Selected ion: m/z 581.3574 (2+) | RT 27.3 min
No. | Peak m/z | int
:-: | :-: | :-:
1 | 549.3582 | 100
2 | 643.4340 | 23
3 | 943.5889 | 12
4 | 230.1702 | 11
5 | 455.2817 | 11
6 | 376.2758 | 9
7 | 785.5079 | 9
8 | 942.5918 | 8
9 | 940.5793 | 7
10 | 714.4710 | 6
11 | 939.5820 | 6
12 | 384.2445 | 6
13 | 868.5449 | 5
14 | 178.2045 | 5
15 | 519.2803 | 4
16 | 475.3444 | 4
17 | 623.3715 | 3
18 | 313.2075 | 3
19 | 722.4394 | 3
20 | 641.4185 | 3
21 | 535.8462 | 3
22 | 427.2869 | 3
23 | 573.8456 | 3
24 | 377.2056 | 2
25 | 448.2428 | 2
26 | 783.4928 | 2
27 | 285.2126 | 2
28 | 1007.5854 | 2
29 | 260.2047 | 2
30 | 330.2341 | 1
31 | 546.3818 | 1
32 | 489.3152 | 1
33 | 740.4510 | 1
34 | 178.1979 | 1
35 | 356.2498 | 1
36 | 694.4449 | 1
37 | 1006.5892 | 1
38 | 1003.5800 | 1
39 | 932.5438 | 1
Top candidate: (tmt)-M(ox)AAPAVK(tmt)
Reliability: very high
Elemental formula: C46[13C]8H94N10[15N]2O13S
Monoisotopic mass: 1160.6993 Da
Intensity explained: 72%
Bond coverage: 6 of 6
Source protein: Kinesin family member 13B (Kif13b, A0A286YCV9)
Location: 1525-1531
Protein's organism: Mus musculus
Order not shown by the fragments: none
Assignments: 230.17 [intact tag] | 376.28 [y(1)] | 377.21 [b(1)] | 384.24 [b(2)-CH4SO] | 448.24 [b(2)] | 455.28 [b(3)-CH4SO] | 475.34 [y(2)] | 519.28 [b(3)] | 546.38 [y(3)] | 549.36 [precursor-CH4SO^2+] | 623.37 [b(5)-CH4SO] | 643.43 [y(4)] | 714.47 [y(5)] | 722.44 [b(6)-CH4SO] | 785.51 [y(6)]

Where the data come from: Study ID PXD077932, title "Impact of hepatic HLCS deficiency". The sample derives from Mus musculus. Conditions of this sample: run type: fraction series; material: liver; genotype: Hlcs floxed; time: 24 h fasted; tmt mix: eGFP-injected control and iCre-injected Hlcs liver knockout; fraction: 3. Digestion was done with trypsin. Acquisition: HCD on Orbitrap Fusion Lumos.